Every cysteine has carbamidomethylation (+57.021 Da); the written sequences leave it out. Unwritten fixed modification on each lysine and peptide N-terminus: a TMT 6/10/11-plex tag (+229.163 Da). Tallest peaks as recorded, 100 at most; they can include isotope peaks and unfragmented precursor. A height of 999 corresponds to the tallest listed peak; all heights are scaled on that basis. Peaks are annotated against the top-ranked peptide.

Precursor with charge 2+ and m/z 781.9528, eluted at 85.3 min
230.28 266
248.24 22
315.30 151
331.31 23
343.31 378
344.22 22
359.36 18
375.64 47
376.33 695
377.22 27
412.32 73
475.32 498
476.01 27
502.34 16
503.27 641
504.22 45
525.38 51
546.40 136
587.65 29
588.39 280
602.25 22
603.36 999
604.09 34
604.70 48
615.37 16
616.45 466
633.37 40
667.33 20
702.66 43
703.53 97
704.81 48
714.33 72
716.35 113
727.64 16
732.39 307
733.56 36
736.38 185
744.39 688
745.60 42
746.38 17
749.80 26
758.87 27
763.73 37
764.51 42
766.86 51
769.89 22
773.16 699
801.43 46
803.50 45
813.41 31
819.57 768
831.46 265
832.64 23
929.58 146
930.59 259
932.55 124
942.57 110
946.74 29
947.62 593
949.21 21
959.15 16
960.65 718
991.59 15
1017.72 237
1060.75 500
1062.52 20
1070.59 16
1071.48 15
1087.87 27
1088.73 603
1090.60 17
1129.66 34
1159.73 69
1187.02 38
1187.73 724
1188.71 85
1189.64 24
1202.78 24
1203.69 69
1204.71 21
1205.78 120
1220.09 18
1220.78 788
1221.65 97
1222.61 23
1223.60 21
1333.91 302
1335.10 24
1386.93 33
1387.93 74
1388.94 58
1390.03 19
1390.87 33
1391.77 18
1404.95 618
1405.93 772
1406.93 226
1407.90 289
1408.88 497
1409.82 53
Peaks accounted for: y1 at 376.33, y3 at 546.40, y4 at 603.36, y5 at 732.39, y6 at 819.57, y7 at 947.62, y8 at 1060.75, y9 at 1220.78, b1 at 343.31, b2 at 503.27, b3 at 616.45, b4 at 744.39, b5 at 831.46, b6 at 960.65, b7 at 1017.72, b8 at 1088.73, b9 at 1187.73, y6-18 at 801.43, y7-18 at 929.58, y7-17 at 930.59, y9-18 at 1202.78, y9-17 at 1203.69, b5-18 at 813.41, b6-18 at 942.57, b8-18 at 1070.59, a1 at 315.30, a3 at 588.39, a4 at 716.35, a5 at 803.50, a6 at 932.55, a9 at 1159.73, y2 or a2 at 475.32, precursor-18^2 at 773.16, y1 M+1 at 377.22, b2 M+1 at 504.22, y5 M+1 at 733.56, b5 M+1 at 832.64, b9 M+1 at 1188.71, y9-17 M+1 at 1204.71, y9 M+1 at 1221.65
Likeliest peptide: LCIQSEGAVK [99%]
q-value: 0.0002 | Protein match: Cathepsin B (PAPYR_4851, A0ABQ8UJB0) | Protein's organism: Paratrimastix pyriformis | Measured neutral mass: 1561.891 Da

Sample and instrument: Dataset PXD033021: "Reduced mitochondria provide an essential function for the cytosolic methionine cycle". The material is from Paratrimastix pyriformis. Experimental condition: material: cells; tmt channels: differential centrifugation subcellular fractions (LOPIT). Peptides were produced with trypsin as the protease. Fragment spectra were generated by CID and measured on Orbitrap Fusion. Fragment tolerance: 0.5 m/z.